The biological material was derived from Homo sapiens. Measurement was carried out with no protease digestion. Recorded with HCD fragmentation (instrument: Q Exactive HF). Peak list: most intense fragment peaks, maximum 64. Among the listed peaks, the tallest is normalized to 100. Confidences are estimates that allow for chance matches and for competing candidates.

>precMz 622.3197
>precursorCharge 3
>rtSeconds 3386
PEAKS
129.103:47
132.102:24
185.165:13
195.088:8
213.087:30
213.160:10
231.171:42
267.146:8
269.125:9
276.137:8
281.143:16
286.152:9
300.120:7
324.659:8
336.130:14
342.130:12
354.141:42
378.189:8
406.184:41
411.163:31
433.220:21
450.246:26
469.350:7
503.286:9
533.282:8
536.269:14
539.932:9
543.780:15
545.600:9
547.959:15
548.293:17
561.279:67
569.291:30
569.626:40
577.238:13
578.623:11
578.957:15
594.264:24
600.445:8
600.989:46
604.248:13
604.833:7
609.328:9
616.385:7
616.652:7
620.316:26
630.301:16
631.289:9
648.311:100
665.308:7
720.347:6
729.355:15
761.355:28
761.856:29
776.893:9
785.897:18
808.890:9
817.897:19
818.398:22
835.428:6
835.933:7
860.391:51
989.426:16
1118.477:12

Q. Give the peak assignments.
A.
m/z 132.102: y1
m/z 213.160: y2-H2O
m/z 231.171: y2
m/z 269.125: b2-NH3
m/z 281.143: b4++
m/z 286.152: b2
m/z 300.120: internal SPD
m/z 324.659: b5++
m/z 342.130: internal PDE
m/z 433.220: b3
m/z 469.350: internal KKIV
m/z 503.286: y8++
m/z 533.282: a4
m/z 561.279: b4
m/z 600.445: y5
m/z 600.989: p-CH4SO+++
m/z 609.328: y10++
m/z 616.652: p-NH3+++
m/z 620.316: a5
m/z 630.301: b5-H2O
m/z 631.289: b5-NH3
m/z 648.311: b5
m/z 761.355: b12++
m/z 761.856: b12++ 13C
m/z 808.890: b13-H2O++
m/z 817.897: b13++
m/z 818.398: b13++ 13C
m/z 860.391: b7
m/z 989.426: b8
m/z 1118.477: b9

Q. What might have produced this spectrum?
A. REFQSPDEEM[Oxidation]KKIVL
Confidence: 90%

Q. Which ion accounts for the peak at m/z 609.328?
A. Peak at m/z 609.328, assigned y10++: the last 10 residues (PDEEMKKIVL), charge 2+.

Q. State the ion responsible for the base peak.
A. The peak at m/z 648.311 is b5: the first 5 residues (REFQS), charge 1+.

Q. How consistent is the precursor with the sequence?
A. Calc. m/z 622.3206, error -1.5 ppm.